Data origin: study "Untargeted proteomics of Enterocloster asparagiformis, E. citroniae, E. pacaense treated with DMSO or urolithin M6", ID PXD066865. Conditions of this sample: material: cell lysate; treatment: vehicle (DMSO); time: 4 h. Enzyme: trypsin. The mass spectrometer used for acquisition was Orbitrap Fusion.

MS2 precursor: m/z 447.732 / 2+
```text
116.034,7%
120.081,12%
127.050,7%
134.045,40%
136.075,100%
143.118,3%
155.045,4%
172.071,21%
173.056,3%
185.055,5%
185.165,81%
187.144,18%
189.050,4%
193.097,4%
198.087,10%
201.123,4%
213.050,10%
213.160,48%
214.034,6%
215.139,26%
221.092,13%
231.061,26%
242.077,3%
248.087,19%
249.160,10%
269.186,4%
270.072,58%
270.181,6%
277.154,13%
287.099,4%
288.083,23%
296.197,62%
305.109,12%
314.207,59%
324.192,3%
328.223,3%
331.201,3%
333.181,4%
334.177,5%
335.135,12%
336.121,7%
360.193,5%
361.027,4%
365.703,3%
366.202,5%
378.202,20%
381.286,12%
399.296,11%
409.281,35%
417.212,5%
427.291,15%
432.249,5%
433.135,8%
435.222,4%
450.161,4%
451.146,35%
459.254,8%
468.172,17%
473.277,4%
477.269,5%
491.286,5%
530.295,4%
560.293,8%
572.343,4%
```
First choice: LVTLYGND
Confidence: 99%
Formula: C40H63N9O14 | Theoretical neutral mass: 893.4494 Da | Cleavages seen: 6 of 7 | Neutral mass: 893.449 Da | Order not fixed by the main ion series: L1-V2
Peak annotations:
y(1)	134.045
y(2)	248.087
y(3)	305.109
y(4)	468.172
b(2)	213.160
b(3)	314.207
b(4)	427.291
y(1)-H2O	116.034
y(2)-NH3	231.061
y(3)-H2O	287.099
y(3)-NH3	288.083
y(4)-H2O	450.161
y(4)-NH3	451.146
b(3)-H2O	296.197
b(4)-H2O	409.281
b(5)-H2O	572.343
a(2)	185.165
a(4)	399.296
internal-GN	172.071
internal-TL-CO	187.144
internal-YG-CO	193.097
internal-VT	201.123
internal-TL	215.139
internal-YG	221.092
internal-LY-CO	249.160
internal-LY	277.154
internal-LYG	334.177
internal-YGN	335.135
internal-TLY-H2O	360.193
internal-TLY	378.202
internal-TLYG	435.222
internal-VTLY	477.269
imm. Y	136.075